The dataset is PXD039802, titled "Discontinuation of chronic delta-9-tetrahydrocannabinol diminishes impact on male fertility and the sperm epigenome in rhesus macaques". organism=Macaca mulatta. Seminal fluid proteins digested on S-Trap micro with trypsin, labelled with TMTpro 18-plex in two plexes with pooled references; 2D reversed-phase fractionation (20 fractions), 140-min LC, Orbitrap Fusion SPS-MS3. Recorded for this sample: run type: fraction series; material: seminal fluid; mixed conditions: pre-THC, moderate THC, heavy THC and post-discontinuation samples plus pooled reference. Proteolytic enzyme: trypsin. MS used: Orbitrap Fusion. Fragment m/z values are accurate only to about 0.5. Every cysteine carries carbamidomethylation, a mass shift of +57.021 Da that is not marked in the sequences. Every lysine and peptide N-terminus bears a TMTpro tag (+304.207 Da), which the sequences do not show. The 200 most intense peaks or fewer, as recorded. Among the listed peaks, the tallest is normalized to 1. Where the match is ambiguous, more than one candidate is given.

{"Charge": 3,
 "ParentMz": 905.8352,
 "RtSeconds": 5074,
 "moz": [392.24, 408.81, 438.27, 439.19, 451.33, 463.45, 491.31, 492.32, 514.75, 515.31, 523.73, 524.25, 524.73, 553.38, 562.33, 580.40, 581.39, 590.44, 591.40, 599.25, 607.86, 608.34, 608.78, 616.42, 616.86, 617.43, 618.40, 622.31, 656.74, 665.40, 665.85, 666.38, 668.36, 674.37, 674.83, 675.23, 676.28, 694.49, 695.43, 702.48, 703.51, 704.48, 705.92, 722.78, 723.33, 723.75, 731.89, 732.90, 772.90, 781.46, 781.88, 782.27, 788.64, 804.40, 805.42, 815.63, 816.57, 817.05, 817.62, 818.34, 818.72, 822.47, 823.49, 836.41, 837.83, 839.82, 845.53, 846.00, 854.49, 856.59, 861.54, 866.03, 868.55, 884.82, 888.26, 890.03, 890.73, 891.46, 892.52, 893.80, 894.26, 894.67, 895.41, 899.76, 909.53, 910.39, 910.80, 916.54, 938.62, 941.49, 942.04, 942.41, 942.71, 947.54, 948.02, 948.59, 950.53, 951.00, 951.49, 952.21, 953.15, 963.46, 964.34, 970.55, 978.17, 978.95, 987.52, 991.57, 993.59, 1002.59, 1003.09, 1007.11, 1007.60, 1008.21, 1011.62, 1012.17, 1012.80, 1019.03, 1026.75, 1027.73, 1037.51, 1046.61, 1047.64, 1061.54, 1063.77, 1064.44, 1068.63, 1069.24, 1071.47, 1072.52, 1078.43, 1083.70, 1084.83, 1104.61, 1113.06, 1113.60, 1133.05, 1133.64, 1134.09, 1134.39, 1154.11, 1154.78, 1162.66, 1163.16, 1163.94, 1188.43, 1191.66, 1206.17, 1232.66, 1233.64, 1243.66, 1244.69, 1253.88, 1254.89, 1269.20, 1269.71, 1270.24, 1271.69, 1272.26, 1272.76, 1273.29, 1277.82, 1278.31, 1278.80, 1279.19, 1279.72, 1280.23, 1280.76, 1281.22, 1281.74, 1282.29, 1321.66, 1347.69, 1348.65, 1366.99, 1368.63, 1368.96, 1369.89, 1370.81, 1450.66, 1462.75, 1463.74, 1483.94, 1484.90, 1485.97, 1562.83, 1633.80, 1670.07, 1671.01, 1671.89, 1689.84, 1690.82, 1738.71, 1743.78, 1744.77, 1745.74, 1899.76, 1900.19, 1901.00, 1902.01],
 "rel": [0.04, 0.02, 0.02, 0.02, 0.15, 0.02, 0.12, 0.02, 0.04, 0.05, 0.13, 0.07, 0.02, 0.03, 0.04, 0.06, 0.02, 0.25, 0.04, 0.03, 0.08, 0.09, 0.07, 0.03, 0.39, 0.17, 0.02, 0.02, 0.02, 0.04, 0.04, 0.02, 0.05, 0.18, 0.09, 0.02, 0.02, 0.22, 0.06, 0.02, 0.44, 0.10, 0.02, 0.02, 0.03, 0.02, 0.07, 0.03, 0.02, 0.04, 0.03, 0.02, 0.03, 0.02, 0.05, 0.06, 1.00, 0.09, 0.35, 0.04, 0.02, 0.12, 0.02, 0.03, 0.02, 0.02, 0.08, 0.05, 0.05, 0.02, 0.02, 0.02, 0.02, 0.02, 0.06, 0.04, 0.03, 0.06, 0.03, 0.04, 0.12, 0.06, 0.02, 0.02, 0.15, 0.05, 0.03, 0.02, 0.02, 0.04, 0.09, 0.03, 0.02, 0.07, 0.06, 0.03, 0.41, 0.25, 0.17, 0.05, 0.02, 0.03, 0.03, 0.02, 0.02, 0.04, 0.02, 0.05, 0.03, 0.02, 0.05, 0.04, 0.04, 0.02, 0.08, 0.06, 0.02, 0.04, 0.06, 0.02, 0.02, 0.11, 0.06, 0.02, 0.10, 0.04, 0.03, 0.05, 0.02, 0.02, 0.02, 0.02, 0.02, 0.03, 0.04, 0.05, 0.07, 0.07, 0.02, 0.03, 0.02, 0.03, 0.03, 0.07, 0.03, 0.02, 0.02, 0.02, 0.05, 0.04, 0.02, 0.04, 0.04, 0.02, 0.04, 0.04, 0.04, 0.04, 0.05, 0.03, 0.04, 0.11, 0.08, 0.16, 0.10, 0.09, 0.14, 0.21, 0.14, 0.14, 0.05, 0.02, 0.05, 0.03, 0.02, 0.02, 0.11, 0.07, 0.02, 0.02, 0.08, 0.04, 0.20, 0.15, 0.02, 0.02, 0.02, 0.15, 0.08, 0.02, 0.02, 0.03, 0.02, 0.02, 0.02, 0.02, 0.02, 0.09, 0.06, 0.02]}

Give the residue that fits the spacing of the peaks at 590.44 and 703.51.
Gap: 113.07 | Match: leucine or isoleucine (L/I) | Residue mass: 113.08

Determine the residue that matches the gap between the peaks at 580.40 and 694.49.
The peaks are 114.09 apart, matching asparagine (N) with residue mass 114.04.

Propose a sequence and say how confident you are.
SVVLIPLGAVDDGEHSQNEK
Probability correct: 0.99

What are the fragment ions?
392.24 = b1, 451.33 = y1, 491.31 = b2, 492.32 = b2 iso1, 523.73 = y6²⁺, 580.40 = y2, 581.39 = y2 iso1, 590.44 = b3, 591.40 = b3 iso1, 616.86 = y8²⁺, 674.37 = y9²⁺, 694.49 = y3, 695.43 = y3 iso1, 703.51 = b4, 704.48 = b4 iso1, 731.89 = y10²⁺, 781.46 = y11²⁺, 816.57 = b5, 817.05 = y12²⁺, 822.47 = y4, 823.49 = y4 iso1, 845.53 = y13²⁺, 909.53 = y5, 910.39 = y5 iso1, 947.54 = b16²⁺, 950.53 = y15²⁺, 1007.11 = y16²⁺, 1011.62 = b17²⁺, 1026.75 = b7, 1027.73 = b7 iso1, 1046.61 = y6, 1047.64 = y6 iso1, 1063.77 = y17²⁺, 1068.63 = b18²⁺, 1083.70 = b8, 1154.78 = b9, 1162.66 = y19²⁺, 1232.66 = y8, 1233.64 = y8 iso1, 1253.88 = b10, 1254.89 = b10 iso1, 1347.69 = y9, 1348.65 = y9 iso1, 1368.96 = b11, 1369.89 = b11 iso1, 1462.75 = y10, 1463.74 = y10 iso1, 1483.94 = b12, 1484.90 = b12 iso1, 1670.07 = b14, 1671.01 = b14 iso1, 1689.84 = y13

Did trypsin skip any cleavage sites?
There are none.

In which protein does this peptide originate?
Carnosine dipeptidase 1 (CNDP1, A0A1D5RC16), residues 469 to 488 (not unique: other genes encoding it, 1).

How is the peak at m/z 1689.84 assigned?
m/z 1689.84 is labelled y13, which refers to the last 13 residues (GAVDDGEHSQNEK), charge 1+.